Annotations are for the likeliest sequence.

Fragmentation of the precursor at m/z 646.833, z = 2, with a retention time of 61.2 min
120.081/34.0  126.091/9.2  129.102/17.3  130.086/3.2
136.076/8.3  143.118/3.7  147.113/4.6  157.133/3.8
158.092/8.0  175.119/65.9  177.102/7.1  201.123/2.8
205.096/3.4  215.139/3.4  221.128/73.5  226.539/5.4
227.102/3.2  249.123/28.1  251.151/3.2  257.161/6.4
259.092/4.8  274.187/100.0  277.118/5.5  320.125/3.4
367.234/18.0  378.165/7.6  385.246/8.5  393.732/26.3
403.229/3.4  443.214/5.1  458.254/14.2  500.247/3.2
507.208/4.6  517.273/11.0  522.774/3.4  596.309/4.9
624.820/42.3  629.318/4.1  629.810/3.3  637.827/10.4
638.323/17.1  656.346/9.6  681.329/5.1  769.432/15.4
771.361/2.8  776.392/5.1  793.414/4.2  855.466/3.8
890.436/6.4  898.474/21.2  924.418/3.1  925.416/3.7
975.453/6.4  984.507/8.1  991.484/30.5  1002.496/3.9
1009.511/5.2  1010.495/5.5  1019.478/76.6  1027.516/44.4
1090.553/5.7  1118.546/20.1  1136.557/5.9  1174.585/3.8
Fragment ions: 120.081 -> F immonium, 158.092 -> y1-NH3, 175.119 -> y1, 221.128 -> a2, 249.123 -> b2, 257.161 -> y2-NH3, 259.092 -> int EE, 274.187 -> y2, 277.118 -> int FE, 378.165 -> b3, 393.732 -> y6^2, 403.229 -> y3, 458.254 -> y7^2, 500.247 -> y4-NH3, 507.208 -> b4, 517.273 -> y4, 522.774 -> y8^2, 596.309 -> y9^2, 637.827 -> prec-H2O^2, 638.323 -> prec-NH3^2, 656.346 -> y5-NH3, 769.432 -> y6-NH3, 776.392 -> b6, 890.436 -> b7, 898.474 -> y7-NH3, 991.484 -> a8, 1019.478 -> b8, 1027.516 -> y8-NH3, 1090.553 -> a9, 1118.546 -> b9, 1174.585 -> y9-NH3
Peptide candidates:
1. TFEELRNEVR, probability 99%
Modified residues: none | Explained intensity: 75% | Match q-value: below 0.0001 | Measured neutral mass: 1291.651 Da | Cleavage: one end was not made by the enzyme | Order not fixed by the main ion series: L5-R6

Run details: Taxon: Fervidobacterium pennivorans DSM 9078. The sample: strain: DSM 9078; genome: CP003260. The digest was prepared with trypsin. The instrument used was Orbitrap Exploris 480.